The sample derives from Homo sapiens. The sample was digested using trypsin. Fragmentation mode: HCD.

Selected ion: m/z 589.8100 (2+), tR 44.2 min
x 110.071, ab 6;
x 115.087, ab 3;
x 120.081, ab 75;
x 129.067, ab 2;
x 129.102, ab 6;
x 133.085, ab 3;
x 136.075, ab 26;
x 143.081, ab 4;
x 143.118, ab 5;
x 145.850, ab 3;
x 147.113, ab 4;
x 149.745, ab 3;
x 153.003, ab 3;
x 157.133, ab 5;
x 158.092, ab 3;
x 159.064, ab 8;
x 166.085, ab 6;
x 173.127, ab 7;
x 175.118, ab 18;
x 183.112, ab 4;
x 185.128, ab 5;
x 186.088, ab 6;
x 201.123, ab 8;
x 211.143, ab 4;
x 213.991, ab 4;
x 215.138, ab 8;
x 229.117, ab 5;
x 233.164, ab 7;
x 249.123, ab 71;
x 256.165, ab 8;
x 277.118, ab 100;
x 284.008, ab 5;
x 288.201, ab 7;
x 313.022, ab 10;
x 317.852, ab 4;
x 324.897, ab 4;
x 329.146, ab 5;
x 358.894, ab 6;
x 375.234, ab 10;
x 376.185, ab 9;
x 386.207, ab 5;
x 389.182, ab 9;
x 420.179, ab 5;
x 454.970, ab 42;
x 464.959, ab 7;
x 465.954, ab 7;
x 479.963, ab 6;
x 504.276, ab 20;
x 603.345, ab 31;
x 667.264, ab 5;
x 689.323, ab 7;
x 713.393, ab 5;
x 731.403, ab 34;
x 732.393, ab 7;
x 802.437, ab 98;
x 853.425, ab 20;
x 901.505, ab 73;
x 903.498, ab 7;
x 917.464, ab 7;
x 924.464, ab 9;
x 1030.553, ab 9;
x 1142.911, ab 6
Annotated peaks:
120.081 Imm-F
158.092 y1-17
173.127 internal-SL-28
175.118 y1
183.112 internal-SL-18
201.123 internal-SL
229.117 internal-EV
249.123 a2
277.118 b2
288.201 y2
375.234 y3
376.185 b3
504.276 y4
603.345 y5
713.393 y6-18
731.403 y6
802.437 y7
901.505 y8
1030.553 y9
Ranked matches: {"FEVAQVESLR picked at isotope +1": 0.90}
Chemical formula: C52H84N14O17; Monoisotopic mass: 1176.6139 Da; Bond coverage: 9 of 9; Protein match: Nucleoprotein TPR (TPR, P12270); Position in protein: 1214-1223; Observed mass: 1177.605 Da (M+1 peak); Order not fixed by the main ion series: none